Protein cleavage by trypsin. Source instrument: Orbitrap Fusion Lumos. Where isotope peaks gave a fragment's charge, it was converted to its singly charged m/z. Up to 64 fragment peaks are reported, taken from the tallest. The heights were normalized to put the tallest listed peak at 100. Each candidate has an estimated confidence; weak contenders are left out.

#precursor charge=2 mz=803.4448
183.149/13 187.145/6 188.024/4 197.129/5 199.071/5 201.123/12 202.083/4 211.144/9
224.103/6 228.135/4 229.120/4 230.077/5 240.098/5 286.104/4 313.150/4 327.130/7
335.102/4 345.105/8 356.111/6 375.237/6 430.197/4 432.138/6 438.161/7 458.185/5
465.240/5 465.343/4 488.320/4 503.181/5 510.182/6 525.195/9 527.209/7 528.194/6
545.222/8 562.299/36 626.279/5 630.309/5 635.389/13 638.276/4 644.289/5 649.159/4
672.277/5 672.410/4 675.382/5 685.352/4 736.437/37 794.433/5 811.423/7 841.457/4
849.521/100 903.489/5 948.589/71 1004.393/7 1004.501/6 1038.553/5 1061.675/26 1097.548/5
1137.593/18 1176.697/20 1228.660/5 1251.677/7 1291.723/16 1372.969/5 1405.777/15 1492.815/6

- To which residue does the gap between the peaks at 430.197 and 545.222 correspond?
  Observed 115.025, residue mass 115.027, matched to aspartate (D).

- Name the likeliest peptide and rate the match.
  LSNDDLVLTFLTVR
Certainty: 0.99
Close rivals: -

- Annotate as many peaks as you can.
  849.521  y7+
948.589  y8+
736.437  y6+
1061.675  y9+
1176.697  y10+
1291.723  y11+
1405.777  y12+
635.389  y5+
201.123  b2+
545.222  b5+
345.105  internal-NDD
527.209  b5-H2O+
528.194  b5-NH3+
1492.815  y13+
375.237  y3+
432.138  internal-SNDD
230.077  internal-ND
794.433  precursor-H2O++
202.083  internal-SN
488.320  y4+
430.197  b4+
229.120  internal-DL

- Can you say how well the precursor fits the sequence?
  A theoretical m/z of 803.4460 puts the error at -1.4 ppm.

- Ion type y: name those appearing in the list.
  y3, y4, y5, y6, y7, y8, y9, y10, y11, y12 and y13.

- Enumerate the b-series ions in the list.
  b2, b4 and b5.